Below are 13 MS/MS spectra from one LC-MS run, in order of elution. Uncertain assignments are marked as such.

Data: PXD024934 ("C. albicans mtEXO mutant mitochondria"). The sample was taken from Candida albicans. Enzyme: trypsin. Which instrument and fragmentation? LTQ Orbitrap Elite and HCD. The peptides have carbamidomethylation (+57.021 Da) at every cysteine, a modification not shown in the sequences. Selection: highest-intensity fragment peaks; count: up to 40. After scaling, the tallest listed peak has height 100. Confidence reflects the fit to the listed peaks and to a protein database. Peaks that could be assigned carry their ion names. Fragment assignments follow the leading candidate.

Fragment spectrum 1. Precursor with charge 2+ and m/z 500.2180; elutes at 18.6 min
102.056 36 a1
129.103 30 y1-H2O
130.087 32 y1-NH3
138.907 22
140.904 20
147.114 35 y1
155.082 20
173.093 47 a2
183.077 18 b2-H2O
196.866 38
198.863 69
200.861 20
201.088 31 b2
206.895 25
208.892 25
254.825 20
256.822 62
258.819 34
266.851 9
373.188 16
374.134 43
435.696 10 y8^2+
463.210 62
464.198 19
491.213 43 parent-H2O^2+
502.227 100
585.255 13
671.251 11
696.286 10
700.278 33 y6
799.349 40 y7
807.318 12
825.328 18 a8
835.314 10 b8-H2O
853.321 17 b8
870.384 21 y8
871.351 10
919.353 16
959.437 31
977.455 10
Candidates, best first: {"EAVDEASEK + a sodium ion in place of a proton (+21.982 Da) (site open)": "strong"}
Protein: Mitochondrial outer membrane protein OM14 C-terminal domain-containing protein (CAALFM_C101490WA, Q5A8Z9); Organism: Candida albicans; Observed mass: 998.421 Da

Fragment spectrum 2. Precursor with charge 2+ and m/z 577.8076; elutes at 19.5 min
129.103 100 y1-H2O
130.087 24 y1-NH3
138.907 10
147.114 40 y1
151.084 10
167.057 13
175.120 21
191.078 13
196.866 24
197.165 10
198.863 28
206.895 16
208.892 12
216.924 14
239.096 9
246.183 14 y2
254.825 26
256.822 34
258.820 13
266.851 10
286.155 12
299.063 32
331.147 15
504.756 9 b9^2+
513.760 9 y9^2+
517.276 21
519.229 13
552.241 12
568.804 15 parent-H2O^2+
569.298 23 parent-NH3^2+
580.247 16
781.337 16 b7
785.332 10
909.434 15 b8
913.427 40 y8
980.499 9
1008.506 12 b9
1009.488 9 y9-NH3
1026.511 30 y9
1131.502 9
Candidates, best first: {"KLADESDKVK with a sodium ion in place of a proton (+21.982 Da) (unlocalised)": "strong"}
Observed mass: 1153.601 Da

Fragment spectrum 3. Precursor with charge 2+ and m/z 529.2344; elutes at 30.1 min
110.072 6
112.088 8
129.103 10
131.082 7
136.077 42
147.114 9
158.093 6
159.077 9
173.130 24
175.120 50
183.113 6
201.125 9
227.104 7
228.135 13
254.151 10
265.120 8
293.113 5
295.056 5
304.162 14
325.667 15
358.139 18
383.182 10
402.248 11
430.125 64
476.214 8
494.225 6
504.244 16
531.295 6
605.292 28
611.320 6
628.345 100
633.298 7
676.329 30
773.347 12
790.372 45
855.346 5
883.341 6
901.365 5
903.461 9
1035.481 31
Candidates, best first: not identified
Observed mass: 1056.454 Da

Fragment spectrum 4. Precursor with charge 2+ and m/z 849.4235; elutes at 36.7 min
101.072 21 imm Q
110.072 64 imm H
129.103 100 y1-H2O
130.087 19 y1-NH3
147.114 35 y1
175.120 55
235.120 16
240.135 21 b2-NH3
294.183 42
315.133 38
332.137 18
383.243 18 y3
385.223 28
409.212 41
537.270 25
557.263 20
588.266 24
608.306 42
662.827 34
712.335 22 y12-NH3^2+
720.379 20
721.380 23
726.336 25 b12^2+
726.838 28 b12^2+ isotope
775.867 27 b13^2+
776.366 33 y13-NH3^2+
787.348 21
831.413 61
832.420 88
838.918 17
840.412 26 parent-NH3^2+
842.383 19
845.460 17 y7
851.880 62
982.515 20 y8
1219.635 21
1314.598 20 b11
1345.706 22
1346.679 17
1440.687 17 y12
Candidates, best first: {"KQLDDDHYGLEHVK as its M+1 isotope": "strong"}
Protein: Lon protease homolog 2, peroxisomal (CAALFM_C305360CA, Q59YV0); Organism: Candida albicans; Observed mass: 1696.832 Da (M+1 peak); Order taken from the database: K1-Q2, L3-D6, Y8-E11

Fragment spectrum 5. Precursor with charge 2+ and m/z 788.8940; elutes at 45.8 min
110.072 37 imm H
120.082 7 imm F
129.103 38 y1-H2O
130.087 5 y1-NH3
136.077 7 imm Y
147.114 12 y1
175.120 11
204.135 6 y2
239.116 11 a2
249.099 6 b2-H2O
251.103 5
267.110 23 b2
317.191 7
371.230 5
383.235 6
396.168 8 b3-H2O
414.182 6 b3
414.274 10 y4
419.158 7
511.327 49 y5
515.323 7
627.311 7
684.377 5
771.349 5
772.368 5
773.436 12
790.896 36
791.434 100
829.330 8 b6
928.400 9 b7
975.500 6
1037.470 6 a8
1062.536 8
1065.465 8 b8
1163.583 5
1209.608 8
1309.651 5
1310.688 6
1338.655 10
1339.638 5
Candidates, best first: {"HEFYHDVHPPLGK as its M+1 isotope": "very strong"}
Protein: Dolichyl-phosphate-mannose--protein mannosyltransferase 2 (PMT2, Q5ADM9); Organism: Candida albicans; Observed mass: 1575.773 Da (M+1 peak); Order taken from the database: H1-E2, Y4-D6, P10-L11

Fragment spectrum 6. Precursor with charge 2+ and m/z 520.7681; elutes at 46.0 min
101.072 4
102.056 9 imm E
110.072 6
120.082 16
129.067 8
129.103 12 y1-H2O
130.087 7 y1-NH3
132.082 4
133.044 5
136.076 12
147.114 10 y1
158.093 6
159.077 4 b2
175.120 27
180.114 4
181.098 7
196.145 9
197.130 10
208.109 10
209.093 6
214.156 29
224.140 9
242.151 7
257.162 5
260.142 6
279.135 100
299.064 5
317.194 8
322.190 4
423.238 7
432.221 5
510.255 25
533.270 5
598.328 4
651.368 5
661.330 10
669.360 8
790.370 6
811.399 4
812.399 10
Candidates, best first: {"TGEVLSDGIK, carrying a sodium ion in place of a proton (+21.982 Da) at an undetermined site": "very weak", "TKSAEFTEK": "very weak"}
Observed mass: 1039.522 Da

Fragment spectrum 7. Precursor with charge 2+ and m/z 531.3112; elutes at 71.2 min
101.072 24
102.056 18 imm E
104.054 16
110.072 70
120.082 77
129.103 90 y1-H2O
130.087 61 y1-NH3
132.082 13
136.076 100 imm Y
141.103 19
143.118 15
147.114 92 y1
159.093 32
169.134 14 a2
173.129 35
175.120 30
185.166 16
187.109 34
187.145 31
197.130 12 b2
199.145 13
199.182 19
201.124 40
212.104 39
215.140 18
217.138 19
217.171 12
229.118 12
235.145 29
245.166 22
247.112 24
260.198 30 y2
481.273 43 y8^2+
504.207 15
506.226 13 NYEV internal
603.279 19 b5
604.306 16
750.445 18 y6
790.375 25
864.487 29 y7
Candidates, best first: {"VPNYEVVLK as its M+1 isotope": "very strong"}
Protein: DNA ligase (CAALFM_C300830CA, A0A1D8PJ08); Organism: Candida albicans; Observed mass: 1060.608 Da (M+1 peak); Order taken from the database: Y4-E5

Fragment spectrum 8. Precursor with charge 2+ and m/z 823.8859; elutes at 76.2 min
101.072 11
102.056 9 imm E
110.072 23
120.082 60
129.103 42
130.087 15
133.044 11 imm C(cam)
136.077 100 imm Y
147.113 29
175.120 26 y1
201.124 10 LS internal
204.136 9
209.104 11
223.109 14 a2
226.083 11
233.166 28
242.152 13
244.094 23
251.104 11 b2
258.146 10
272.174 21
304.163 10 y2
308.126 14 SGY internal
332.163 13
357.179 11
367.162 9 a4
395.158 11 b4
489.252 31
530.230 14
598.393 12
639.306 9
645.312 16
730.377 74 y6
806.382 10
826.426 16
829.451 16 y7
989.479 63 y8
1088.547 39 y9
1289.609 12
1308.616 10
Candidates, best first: {"YSSGYVCVPLSEER as its M+1 isotope": "very strong"}
Protein: 3,4-dihydroxy-2-butanone 4-phosphate synthase (RIB3, Q5A3V6); Organism: Candida albicans; Observed mass: 1645.757 Da (M+1 peak); Order taken from the database: Y1-S2, S3-G4, P9-E12

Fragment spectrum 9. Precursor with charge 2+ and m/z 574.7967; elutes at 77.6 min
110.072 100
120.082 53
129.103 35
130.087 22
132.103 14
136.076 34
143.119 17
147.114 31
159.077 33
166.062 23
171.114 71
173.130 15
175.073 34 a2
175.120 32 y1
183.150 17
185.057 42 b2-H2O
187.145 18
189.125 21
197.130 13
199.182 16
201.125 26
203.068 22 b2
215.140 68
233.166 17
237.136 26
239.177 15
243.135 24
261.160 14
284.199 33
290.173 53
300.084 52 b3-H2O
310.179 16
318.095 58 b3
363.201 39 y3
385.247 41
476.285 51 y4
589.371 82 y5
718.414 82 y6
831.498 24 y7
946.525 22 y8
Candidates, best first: {"DSDLELITSR": "very strong"}
Precursor mass error: +5.9 ppm; Protein: Cytochrome c oxidase subunit 1 (COX1, P0C8K9); Organism: Candida albicans; Observed mass: 1147.579 Da; Order taken from the database: D1-S2, T8-S9

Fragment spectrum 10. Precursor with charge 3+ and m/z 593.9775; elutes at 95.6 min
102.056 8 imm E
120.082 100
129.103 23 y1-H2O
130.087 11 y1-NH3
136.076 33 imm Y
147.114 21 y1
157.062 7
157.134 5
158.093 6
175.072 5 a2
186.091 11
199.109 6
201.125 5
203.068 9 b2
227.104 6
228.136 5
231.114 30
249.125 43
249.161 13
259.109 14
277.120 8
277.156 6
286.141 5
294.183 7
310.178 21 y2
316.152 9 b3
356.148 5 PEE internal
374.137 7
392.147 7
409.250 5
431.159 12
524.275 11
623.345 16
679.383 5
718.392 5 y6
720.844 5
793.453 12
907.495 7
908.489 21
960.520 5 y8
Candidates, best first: {"SDLYLPEELHTVAYK as its M+2 isotope": "strong"}
Protein: Alpha-MPP (MAS2, A0A1D8PN84); Organism: Candida albicans; Observed mass: 1778.911 Da (M+2 peak); Order taken from the database: S1-D2, Y4-E7, E8-L9, H10-A13

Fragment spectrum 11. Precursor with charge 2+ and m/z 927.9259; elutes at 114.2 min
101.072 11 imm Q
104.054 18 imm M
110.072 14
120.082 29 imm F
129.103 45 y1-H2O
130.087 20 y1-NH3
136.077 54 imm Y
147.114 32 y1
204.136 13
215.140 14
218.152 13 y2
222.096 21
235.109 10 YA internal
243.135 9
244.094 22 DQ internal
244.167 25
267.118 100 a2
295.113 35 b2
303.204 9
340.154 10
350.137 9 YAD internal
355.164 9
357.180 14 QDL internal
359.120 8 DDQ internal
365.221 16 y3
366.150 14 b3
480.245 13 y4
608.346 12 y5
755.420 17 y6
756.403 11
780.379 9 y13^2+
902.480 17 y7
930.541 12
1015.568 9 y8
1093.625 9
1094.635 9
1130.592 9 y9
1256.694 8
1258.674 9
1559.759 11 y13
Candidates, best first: {"MYADDQDLFFKDFAK as its M+1 isotope": "strong"}
Protein: Cytochrome c peroxidase, mitochondrial (CCP1, Q5AEN1); Organism: Candida albicans; Observed mass: 1853.837 Da (M+1 peak); Order taken from the database: M1-Y2, D4-Q6

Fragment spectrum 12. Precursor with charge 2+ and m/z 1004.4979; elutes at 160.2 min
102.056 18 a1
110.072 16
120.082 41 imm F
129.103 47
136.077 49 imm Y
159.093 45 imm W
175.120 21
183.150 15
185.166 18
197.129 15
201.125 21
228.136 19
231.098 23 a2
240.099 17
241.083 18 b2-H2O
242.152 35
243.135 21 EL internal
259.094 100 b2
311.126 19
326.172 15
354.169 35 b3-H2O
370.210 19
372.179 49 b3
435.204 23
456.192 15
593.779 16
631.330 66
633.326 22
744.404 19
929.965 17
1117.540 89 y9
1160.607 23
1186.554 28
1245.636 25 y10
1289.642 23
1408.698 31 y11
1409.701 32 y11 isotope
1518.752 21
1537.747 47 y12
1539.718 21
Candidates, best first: {"EELVEYKPALFGWIYE with a sodium ion in place of a proton (+21.982 Da) (unlocalised)": "weak"}
Observed mass: 2006.981 Da

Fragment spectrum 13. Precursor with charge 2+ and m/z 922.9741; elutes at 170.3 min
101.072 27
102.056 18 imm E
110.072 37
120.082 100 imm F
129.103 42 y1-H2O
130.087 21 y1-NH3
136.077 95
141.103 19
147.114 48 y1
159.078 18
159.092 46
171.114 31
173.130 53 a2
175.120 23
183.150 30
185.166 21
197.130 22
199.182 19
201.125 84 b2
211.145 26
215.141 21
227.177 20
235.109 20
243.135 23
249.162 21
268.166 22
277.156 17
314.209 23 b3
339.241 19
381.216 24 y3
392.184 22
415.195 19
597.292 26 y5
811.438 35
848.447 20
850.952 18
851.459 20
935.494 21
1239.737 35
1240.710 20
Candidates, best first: {"SLLFSATVDEAISEFSK as its M+1 isotope": "weak"}
Observed mass: 1843.934 Da (M+1 peak)